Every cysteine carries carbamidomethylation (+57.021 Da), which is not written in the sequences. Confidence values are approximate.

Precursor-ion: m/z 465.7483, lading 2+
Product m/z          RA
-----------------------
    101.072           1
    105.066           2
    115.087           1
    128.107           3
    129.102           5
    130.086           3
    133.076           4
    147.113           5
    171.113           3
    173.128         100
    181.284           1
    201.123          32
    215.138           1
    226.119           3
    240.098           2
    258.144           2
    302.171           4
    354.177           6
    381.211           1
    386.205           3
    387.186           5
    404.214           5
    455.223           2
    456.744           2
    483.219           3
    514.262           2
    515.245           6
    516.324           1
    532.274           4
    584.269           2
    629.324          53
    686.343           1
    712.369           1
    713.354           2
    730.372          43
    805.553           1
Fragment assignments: 147.113 y1, 404.214 y3, 532.274 y4, 629.324 y5, 730.372 y6, 201.123 b2, 302.171 b3, 129.102 y1-H2O, 130.086 y1-NH3, 258.144 y2-H2O, 386.205 y3-H2O, 387.186 y3-NH3, 514.262 y4-H2O, 515.245 y4-NH3, 381.211 b4-H2O, 173.128 a2, 456.744 parent-H2O 2+, 215.138 int(IT), 226.119 int(PQ), 354.177 int(PQQ), 455.223 int(TPQQ), 483.219 int(PQQE), 101.072 imm. Q
Best candidate: SITPQQEK
Match confidence: near certain
Modified residues: none; Molecular formula: C39H67N11O15; Error: +0.3 ppm; Cleavages seen: 5 of 7

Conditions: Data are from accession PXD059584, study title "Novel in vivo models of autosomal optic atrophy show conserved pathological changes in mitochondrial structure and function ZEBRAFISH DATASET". Biological source: Danio rerio. Conditions of this sample: material: larval heads. Proteins were cut into peptides with trypsin. Note that the instrument was Q Exactive. Processing: isotope clusters collapsed and converted to charge 1; other peaks left as measured.